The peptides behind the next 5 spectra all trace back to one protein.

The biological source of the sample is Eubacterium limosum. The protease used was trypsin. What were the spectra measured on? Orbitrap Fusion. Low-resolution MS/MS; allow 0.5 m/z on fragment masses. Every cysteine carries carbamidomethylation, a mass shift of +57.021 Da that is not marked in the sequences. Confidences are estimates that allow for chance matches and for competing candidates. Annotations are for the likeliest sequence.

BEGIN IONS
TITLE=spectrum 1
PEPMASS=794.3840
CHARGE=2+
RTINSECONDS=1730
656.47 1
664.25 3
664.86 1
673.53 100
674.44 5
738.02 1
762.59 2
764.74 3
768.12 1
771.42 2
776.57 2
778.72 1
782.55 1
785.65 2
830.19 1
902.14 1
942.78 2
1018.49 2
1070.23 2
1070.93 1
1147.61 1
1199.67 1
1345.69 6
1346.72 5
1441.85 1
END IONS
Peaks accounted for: 673.53 = y11^2, 1345.69 = y11, 1346.72 = y11 iso1, 664.25 = y11-H2O^2
Putative peptide: LEPTEEELEEEIK
Probability correct: 99%
Close rivals: n/a

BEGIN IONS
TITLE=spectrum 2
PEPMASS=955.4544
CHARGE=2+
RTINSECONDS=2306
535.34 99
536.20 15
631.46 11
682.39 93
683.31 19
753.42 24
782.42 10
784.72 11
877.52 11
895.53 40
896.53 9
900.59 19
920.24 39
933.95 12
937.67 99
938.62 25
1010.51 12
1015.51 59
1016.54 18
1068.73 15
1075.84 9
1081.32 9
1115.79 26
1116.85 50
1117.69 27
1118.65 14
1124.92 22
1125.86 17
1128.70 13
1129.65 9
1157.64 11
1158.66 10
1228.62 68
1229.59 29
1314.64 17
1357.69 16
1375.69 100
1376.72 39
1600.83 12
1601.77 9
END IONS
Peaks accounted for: 1375.69 = b12, 535.34 = y5, 682.39 = y6, 1228.62 = b11, 1015.51 = y9, 895.53 = b8, 1376.72 = b12 iso1, 1229.59 = b11 iso1, 753.42 = y7, 900.59 = y8, 1016.54 = y9 iso1, 1314.64 = y12, 1357.69 = b12-H2O, 536.20 = y5 iso1, 1128.70 = y10, 1600.83 = b15, 1010.51 = b9, 1157.64 = b10, 877.52 = y15^2 or b8-H2O, 782.42 = b7, 1158.66 = b10 iso1, 1129.65 = y10 iso1, 896.53 = b8 iso1, 1601.77 = b15 iso1
Putative peptide: GVFYEDAIDFAFPGAYK
Probability correct: 99%
Close rivals: n/a

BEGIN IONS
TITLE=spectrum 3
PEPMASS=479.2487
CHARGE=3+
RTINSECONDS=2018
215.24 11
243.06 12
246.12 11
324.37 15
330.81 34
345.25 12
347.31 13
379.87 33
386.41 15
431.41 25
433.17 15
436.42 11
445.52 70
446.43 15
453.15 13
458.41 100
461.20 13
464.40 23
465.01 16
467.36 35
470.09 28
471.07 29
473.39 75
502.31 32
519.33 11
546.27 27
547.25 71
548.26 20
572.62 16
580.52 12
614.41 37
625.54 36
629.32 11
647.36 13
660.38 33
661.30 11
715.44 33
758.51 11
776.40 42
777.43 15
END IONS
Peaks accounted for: 473.39 = p-H2O^3, 547.25 = y5, 445.52 = b8^2 or y8^2, 776.40 = b7, 625.54 = y11^2, 330.81 = y6^2, 660.38 = y6, 379.87 = b7-H2O^2, 502.31 = y9^2, 546.27 = b5, 548.26 = y5 iso1, 433.17 = b4, 777.43 = b7 iso1, 324.37 = b6^2, 647.36 = b6, 347.31 = y3, 661.30 = y6 iso1, 629.32 = b6-H2O
Putative peptide: ADFVLTEIAEAEK
Probability correct: 99%
Close rivals: n/a

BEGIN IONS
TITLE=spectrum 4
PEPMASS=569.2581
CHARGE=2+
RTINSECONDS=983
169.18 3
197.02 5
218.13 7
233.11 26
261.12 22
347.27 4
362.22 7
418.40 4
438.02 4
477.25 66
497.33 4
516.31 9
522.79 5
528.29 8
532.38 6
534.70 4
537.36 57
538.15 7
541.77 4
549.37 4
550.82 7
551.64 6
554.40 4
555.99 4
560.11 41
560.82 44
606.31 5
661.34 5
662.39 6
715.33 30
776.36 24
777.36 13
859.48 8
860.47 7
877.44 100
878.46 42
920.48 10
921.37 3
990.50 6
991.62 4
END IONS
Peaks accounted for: 877.44 = y8, 477.25 = b4, 878.46 = y8 iso1, 560.11 = p-H2O^2, 233.11 = a2, 776.36 = y7, 261.12 = b2, 777.36 = y7 iso1, 920.48 = b8, 859.48 = y8-H2O, 362.22 = b3, 218.13 = y2, 532.38 = y5, 990.50 = y9, 661.34 = y6, 606.31 = b5, 347.27 = y3, 991.62 = y9 iso1, 418.40 = y4, 921.37 = b8 iso1
Putative peptide: M[Oxidation]ITDENAEAK
Probability correct: 99%
Close rivals: n/a

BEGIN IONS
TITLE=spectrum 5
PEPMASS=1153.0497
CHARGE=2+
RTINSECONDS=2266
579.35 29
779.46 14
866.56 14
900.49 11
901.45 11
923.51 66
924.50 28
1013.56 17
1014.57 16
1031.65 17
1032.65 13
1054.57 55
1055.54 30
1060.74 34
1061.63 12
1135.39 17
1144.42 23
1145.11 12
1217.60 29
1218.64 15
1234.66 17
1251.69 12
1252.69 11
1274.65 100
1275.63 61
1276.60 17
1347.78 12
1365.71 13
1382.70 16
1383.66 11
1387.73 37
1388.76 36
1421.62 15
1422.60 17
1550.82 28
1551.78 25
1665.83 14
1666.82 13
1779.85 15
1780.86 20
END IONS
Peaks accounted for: 1274.65 = y11, 923.51 = y8, 1275.63 = y11 iso1, 1054.57 = y9, 1387.73 = y12, 1388.76 = y12 iso1, 1060.74 = y19^2, 1055.54 = y9 iso1, 1217.60 = y10, 579.35 = y4, 1550.82 = y13, 924.50 = y8 iso1, 1551.78 = y13 iso1, 1144.42 = p-H2O^2, 1780.86 = y15 iso1, 1013.56 = b10-H2O, 1031.65 = b10, 1422.60 = b14-NH3, 1234.66 = b12-NH3, 1382.70 = b13, 1218.64 = y10 iso1, 1779.85 = y15, 1421.62 = b14-H2O, 779.46 = y6, 1665.83 = y14, 866.56 = y7, 1032.65 = b10 iso1, 1365.71 = b13-NH3, 1666.82 = y14 iso1, 1251.69 = b12, 901.45 = b9-NH3, 900.49 = b9-H2O, 1383.66 = b13 iso1, 1252.69 = b12 iso1
Putative peptide: GQGLGLNDYLGYMGSTVEQFR
Probability correct: 99%
Close rivals: n/a

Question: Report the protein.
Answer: Trigger factor (tig, A0ABT5UNS9).

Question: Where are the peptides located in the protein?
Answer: GVFYEDAIDFAFPGAYK (61-77), MITDENAEAK (152-161), GQGLGLNDYLGYMGSTVEQFR (325-345), ADFVLTEIAEAEK (358-370), LEPTEEELEEEIK (371-383).

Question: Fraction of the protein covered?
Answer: Residues covered: 74; residues in the protein: 428; coverage: 17%.